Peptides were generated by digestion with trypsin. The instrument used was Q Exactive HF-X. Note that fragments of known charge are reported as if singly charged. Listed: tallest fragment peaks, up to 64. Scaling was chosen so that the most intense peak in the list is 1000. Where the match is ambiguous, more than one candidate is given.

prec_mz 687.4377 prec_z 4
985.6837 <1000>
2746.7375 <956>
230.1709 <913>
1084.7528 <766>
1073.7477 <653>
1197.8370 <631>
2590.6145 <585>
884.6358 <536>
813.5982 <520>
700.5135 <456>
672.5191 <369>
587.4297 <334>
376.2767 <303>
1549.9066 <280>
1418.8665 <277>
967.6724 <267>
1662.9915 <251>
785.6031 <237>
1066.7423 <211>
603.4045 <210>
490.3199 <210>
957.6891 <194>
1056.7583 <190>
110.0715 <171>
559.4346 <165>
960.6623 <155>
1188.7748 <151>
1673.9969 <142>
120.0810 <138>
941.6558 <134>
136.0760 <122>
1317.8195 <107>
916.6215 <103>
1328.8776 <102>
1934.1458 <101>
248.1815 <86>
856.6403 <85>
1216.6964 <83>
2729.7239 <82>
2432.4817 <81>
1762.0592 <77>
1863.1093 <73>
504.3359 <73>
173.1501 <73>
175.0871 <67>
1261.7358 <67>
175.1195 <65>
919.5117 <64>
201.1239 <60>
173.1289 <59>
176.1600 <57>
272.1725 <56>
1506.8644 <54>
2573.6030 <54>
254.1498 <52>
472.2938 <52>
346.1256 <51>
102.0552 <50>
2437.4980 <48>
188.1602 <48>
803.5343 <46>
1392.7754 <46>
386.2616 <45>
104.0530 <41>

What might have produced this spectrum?
[TMT6plex]-K[TMT6plex]IIATVLMTEDIK[TMT6plex]LNK[TMT6plex]
Match confidence: 99%
Not ruled out: none found

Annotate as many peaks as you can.
376.2767: y1
490.3199: y2
603.4045: y3
960.6623: y4
1073.7477: y5
1188.7748: y6
1317.8195: y7
1418.8665: y8
1549.9066: y9
1662.9915: y10
1762.0592: y11
1863.1093: y12
1934.1458: y13
587.4297: b1
700.5135: b2
813.5982: b3
884.6358: b4
985.6837: b5
1084.7528: b6
1197.8370: b7
1328.8776: b8
1673.9969: b11
967.6724: b5-H2O
1066.7423: b6-H2O
559.4346: a1
672.5191: a2
785.6031: a3
856.6403: a4
957.6891: a5
1056.7583: a6
2746.7375: p
173.1289: int(TV-CO)
201.1239: int(TV)
346.1256: int(TED)
102.0552: immonium E
104.0530: immonium M
230.1709: intact tag

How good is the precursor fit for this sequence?
From the calculated m/z, 687.4376, an error of +0.1 ppm follows.

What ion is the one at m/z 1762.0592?
The ion observed at m/z 1762.0592 is y11. It represents the last 11 residues (VLMTEDIKLNK), charge 1+.

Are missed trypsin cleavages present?
Number missed: 2, directly after K1 and K13.